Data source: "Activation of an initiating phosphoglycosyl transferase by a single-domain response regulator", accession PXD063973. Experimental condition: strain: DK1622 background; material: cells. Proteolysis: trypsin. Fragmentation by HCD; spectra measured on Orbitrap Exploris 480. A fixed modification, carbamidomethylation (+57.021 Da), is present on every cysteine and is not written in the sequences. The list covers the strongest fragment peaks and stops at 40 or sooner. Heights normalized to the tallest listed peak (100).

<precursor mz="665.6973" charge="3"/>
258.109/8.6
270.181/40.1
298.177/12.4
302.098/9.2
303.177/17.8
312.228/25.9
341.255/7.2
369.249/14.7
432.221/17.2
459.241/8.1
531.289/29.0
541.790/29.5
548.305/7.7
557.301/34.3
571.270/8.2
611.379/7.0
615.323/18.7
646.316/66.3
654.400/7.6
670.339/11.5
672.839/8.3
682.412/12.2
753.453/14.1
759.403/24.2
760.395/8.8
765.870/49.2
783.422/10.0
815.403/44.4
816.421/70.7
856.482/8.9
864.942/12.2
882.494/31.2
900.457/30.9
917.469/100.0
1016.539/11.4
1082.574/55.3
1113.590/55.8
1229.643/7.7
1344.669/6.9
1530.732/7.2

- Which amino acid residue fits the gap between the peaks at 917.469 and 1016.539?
  The gap equals 99.070 and corresponds to valine (V), which has a residue mass of 99.068.

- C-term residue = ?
  R = arginine.

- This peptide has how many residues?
  Number of residues: 20.

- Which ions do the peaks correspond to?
  303.177 → y3 +GAR
432.221 → y4 +E
531.289 → y5 +V
646.316 → y6 +D
759.403 → y7 +I
816.421 → y8 +G
917.469 → y9 +T
459.241 → y9^2
1016.539 → y10 +V
1113.590 → y11 +P
557.301 → y11^2
312.228 → b3 +VLV
611.379 → b6 +LAD
682.412 → b7 +A
753.453 → b8 +A
882.494 → b9 +E
258.109 → int(ADA)
298.177 → int(PVT)

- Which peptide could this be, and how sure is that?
  1. VLVLADAAEPVTGIDVEGAR | almost certain, 99%
Looks chimeric with: VVAVVGEDFPEGHLNFLR/3 at m/z 666.69, with b3 270.181, b4 369.249, y7 856.482, y9 1082.574, y10 1229.643, y11 1344.669, y13 1530.732